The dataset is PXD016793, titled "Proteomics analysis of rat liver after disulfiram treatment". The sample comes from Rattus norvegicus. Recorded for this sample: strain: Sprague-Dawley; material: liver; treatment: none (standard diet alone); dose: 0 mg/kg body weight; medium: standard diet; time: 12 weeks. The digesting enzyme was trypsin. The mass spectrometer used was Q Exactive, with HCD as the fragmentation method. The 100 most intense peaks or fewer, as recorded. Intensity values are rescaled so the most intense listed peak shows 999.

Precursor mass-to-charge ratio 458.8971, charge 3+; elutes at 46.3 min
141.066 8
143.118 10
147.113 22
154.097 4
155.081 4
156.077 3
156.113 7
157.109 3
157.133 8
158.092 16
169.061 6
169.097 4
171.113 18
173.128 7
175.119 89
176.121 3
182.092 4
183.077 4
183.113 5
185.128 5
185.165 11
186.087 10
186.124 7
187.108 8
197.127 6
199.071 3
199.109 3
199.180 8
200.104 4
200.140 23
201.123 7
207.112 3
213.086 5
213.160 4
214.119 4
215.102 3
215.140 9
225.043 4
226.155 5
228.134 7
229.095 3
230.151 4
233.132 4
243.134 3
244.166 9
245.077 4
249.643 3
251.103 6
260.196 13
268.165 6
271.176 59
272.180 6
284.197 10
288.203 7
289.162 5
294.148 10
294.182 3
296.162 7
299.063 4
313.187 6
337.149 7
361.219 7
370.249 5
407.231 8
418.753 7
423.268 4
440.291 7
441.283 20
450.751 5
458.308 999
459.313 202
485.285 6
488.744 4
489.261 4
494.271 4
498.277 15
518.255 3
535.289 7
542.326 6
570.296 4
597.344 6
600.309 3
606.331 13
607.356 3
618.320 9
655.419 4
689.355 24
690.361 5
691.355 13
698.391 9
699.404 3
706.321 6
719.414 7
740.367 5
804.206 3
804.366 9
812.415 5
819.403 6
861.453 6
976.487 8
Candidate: ANNVDYTVHSVR, 0.99
Precursor mass error: +0.5 ppm | Matched intensity: 9% | Bonds covered: 8 of 11 | Measured neutral mass: 1373.669 Da
Fragment matches: 157.109 (y1-H2O+) | 158.092 (a2+) | 169.061 (b2-NH3+) | 175.119 (y1+) | 176.121 (y1+ isotope) | 186.087 (b2+) | 249.643 (y4++) | 361.219 (y3+) | 488.744 (y8++) | 498.277 (y4+) | 597.344 (y5+) | 698.391 (y6+) | 861.453 (y7+) | 976.487 (y8+)
Likely interfering peptide: QAIAQLM(+15.99)K, 2+, precursor 459.76. Ions: 147.113 (y1+) | 200.104 (b2+) | 294.148 (y2+) | 313.187 (b3+) | 407.231 (y3+) | 535.289 (y4+) | 606.331 (y5+) | 719.414 (y6+)